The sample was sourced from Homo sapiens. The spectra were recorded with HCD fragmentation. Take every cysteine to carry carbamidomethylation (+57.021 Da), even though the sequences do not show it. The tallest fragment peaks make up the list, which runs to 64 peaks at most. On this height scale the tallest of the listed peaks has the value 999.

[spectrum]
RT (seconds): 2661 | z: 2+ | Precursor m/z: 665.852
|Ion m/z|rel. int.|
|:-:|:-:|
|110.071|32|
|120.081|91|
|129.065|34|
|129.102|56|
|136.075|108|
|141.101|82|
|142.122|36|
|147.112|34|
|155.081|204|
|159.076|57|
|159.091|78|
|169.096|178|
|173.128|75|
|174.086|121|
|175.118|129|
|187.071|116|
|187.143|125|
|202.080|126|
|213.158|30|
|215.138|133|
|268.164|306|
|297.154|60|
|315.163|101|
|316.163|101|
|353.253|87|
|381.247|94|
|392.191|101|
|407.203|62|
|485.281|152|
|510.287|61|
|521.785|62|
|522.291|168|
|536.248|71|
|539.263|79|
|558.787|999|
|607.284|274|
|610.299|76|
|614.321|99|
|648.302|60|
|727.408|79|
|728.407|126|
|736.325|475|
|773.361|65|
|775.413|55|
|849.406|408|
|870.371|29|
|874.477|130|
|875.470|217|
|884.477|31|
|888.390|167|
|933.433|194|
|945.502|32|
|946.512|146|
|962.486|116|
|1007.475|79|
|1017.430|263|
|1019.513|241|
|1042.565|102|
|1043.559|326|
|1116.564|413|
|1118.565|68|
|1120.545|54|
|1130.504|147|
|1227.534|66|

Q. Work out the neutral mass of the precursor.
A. Take the m/z, subtract 1.00728, multiply what remains by 2, and you get 1329.689 Da.

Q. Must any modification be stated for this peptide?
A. Nope.

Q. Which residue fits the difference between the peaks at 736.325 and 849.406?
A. The gap amounts to 113.081; the matching residue is leucine or isoleucine (L/I) at residue mass 113.084.

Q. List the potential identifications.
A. LTPGLLEAETMR (confidence 0.99)

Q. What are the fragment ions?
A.
175.118 y1
407.203 y3
536.248 y4
607.284 y5
736.325 y6
849.406 y7
962.486 y8
1019.513 y9
1116.564 y10
558.787 y10(2+)
215.138 b2
187.143 a2
268.164 internal PGL
381.247 internal PGLL
510.287 internal PGLLE

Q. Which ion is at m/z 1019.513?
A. The annotation at m/z 1019.513 is y9, which stands for the last 9 residues (GLLEAETMR), charge 1+.

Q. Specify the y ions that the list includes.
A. y1, y3, y4, y5, y6, y7, y8, y9 and y10.

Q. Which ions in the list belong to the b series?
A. b2.